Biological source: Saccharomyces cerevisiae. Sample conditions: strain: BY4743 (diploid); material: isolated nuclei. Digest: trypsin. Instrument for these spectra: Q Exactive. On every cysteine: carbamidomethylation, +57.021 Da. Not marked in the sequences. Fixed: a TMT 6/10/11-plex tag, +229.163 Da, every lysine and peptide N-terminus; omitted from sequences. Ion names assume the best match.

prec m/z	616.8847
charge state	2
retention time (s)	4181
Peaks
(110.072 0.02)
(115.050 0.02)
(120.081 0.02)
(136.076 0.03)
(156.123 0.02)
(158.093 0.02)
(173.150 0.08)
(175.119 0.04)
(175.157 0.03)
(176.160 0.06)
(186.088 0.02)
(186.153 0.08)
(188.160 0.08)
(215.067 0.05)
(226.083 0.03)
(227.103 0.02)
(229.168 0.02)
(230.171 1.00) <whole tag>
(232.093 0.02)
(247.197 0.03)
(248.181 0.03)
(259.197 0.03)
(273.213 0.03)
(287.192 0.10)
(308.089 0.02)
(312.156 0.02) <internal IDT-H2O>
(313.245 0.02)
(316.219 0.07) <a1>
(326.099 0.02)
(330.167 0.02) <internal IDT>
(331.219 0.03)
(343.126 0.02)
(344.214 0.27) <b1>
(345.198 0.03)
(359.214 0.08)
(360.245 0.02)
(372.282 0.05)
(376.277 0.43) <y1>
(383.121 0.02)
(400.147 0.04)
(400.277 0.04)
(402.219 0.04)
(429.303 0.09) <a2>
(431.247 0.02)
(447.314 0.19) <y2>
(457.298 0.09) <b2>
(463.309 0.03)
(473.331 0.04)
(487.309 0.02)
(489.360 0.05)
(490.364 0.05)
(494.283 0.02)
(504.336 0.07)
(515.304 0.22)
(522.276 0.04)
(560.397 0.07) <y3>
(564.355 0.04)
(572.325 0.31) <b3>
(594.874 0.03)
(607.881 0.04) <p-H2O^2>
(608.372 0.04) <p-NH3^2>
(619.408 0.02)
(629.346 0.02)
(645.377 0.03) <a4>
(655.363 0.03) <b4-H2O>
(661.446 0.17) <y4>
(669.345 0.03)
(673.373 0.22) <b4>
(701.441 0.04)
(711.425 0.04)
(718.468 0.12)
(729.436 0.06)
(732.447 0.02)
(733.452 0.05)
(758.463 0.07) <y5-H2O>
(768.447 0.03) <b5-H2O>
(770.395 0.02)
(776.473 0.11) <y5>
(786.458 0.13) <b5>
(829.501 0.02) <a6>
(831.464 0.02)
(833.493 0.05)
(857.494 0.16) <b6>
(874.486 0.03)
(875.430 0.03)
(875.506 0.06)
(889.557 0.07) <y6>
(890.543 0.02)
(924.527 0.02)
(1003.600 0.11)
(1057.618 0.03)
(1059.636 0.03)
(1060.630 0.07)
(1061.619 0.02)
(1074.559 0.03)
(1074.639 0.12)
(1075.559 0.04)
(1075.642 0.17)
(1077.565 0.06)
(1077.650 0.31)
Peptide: NIDTIAK (0.99)
Modifications: only the fixed ones | Calculated mass: 1231.7542 Da | Matched intensity: 51% | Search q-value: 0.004 | Neutral mass: 1231.755 Da | Order not fixed by the main ion series: none